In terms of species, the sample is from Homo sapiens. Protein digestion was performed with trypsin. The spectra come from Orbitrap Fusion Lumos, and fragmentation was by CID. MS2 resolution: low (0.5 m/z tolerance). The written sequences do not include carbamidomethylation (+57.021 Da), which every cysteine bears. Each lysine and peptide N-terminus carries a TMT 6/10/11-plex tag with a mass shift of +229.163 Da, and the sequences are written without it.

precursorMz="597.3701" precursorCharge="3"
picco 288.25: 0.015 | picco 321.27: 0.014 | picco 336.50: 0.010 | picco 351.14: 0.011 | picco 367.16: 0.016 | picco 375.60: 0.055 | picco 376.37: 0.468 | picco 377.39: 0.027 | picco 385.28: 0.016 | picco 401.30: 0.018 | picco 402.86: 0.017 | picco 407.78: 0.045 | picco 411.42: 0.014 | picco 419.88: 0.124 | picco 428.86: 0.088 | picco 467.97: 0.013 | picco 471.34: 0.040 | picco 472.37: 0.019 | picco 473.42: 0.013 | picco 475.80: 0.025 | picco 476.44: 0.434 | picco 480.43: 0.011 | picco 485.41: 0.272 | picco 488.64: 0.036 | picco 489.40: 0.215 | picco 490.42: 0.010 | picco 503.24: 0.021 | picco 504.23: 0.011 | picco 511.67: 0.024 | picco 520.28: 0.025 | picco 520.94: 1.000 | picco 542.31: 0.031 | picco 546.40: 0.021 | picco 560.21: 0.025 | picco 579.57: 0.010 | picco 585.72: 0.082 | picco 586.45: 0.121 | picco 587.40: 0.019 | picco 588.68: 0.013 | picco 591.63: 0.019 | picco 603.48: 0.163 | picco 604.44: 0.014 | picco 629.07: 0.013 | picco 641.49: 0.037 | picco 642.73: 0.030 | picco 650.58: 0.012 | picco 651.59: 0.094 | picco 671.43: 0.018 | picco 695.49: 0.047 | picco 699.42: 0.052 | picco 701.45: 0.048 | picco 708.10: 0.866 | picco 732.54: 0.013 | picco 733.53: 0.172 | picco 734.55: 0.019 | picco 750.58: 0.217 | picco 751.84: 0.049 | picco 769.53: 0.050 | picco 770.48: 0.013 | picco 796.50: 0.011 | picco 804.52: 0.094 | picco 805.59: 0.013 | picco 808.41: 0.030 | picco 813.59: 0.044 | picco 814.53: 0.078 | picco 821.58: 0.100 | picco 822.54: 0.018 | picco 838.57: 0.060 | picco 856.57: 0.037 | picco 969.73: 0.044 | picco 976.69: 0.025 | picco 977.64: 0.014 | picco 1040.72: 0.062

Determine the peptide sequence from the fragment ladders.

Precursor m/z = 597.3701, charge = 3+, neutral mass = 1789.088 Da.

y series | from C-terminus | start H2O + H+ (19.018):
y1 376.37: +357.35 = K(+229.16)
y2 489.40: +113.03 = L/I
y3 603.48: +114.08 = N
y4 750.58: +147.10 = F
y5 821.58: +71.00 = A
Mass difference, last y ion to MH+: 968.52 = residues left unassigned

b series read N-terminus first; origin at a proton (1.007):
b2 471.34: +470.33 = a gap that fits L/I + Q, after taking off the terminal +229.16 (order open)
b3 542.31: +70.97 = A
b4 641.49: +99.18 = V
b5 769.53: +128.04 = Q
b6 856.57: +87.04 = S
b7 969.73: +113.16 = L/I
b8 1040.72: +70.99 = A

Partial sequence: [470.33]AVQSLAFNLK. L stands for leucine or isoleucine, which have the same mass.

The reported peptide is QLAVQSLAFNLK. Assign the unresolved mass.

470.33 = (tmt)-QL (calculated 470.306)
The peptide's calculated mass is 1789.087 Da.

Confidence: near certain
Peak identities: 376.37 y(1); 377.39 y(1) M+1; 419.88 b(6)-H2O(2+); 428.86 b(6)(2+); 471.34 b(2); 476.44 b(7)-H2O(2+); 485.41 b(7)(2+); 489.40 y(2); 490.42 y(2) M+1; 520.94 b(8)(2+); 542.31 b(3); 586.45 y(3)-NH3; 587.40 y(3)-NH3 M+1; 603.48 y(3); 604.44 y(3) M+1; 641.49 b(4); 651.59 b(10)(2+) or y(10)-H2O(2+); 708.10 b(11)(2+); 733.53 y(4)-NH3; 734.55 y(4)-NH3 M+1; 750.58 y(4); 769.53 b(5); 770.48 b(5) M+1; 804.52 y(5)-NH3; 805.59 y(5)-NH3 M+1; 821.58 y(5); 822.54 y(5) M+1; 838.57 b(6)-H2O; 856.57 b(6); 969.73 b(7); 1040.72 b(8)